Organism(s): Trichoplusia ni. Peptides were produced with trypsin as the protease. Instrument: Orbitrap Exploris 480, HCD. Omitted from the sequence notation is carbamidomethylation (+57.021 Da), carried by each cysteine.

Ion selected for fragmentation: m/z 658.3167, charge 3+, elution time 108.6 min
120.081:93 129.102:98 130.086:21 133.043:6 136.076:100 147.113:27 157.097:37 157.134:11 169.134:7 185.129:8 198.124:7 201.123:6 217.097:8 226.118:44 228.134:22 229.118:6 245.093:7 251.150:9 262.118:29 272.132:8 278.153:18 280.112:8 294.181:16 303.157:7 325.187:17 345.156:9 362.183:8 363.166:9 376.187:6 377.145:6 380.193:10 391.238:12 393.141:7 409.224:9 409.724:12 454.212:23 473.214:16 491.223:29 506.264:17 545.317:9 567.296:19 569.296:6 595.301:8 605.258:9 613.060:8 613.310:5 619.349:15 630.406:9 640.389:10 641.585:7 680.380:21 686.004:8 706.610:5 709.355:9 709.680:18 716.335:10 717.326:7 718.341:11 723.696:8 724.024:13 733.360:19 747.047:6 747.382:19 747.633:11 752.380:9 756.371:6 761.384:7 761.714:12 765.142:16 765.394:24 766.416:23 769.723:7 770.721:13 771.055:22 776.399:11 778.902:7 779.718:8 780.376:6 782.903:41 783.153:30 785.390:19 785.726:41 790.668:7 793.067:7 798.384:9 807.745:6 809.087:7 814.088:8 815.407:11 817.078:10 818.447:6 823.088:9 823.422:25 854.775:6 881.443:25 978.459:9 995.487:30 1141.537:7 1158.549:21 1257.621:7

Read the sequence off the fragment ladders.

From precursor m/z 658.3167 and charge 3+, the neutral mass comes to 1971.928 Da.

The y ladder begins at 19.018 (water plus a proton) and is read from the C-terminus:
y1 147.113: +128.095 = K
y2 278.153: +131.040 = M
y3 391.238: +113.085 = L/I
y4 506.264: +115.026 = D
y5 619.349: +113.085 = L/I
y6 766.416: +147.067 = F
y7 881.443: +115.027 = D
y8 995.487: +114.044 = N
y9 1158.549: +163.062 = Y
y10 1257.621: +99.072 = V
The gap from the last y ion to the whole peptide (MH+) is 715.31, which corresponds to unidentified residues

For the b series, read from the N-terminus and start from a proton (1.007):
b2 262.118: +261.111 = a mass that would fit F + N
b3 363.166: +101.048 = T
b4 491.223: +128.057 = Q
b6 716.335: +225.112 = a mass that would fit P + Q
b7 815.407: +99.072 = V
b8 978.459: +163.052 = Y

Putting the steps together: [gap 261.111]TQ[gap 225.112]VYNDFLDLMK. This is not a full sequence. Read L as L or I.

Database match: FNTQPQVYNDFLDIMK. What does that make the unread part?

261.111: FN, 261.111 by calculation
225.112: PQ, 225.111 by calculation
Total: 1971.940 Da calculated, 1971.928 Da from the precursor.

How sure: 0.90
Annotated peaks:
  147.113 y1
  278.153 y2
  391.238 y3
  506.264 y4
  619.349 y5
  766.416 y6
  881.443 y7
  995.487 y8
  1158.549 y9
  1257.621 y10
  262.118 b2
  363.166 b3
  491.223 b4
  716.335 b6
  815.407 b7
  978.459 b8
  129.102 y1-H2O
  130.086 y1-NH3
  733.360 y12-NH3²⁺
  245.093 b2-NH3
  345.156 b3-H2O
  473.214 b4-H2O
  798.384 b7-NH3
  325.187 int. PQV
  376.187 int. DFL
  377.145 int. NDF
  393.141 int. YND
  120.081 Imm-F
  136.076 Imm-Y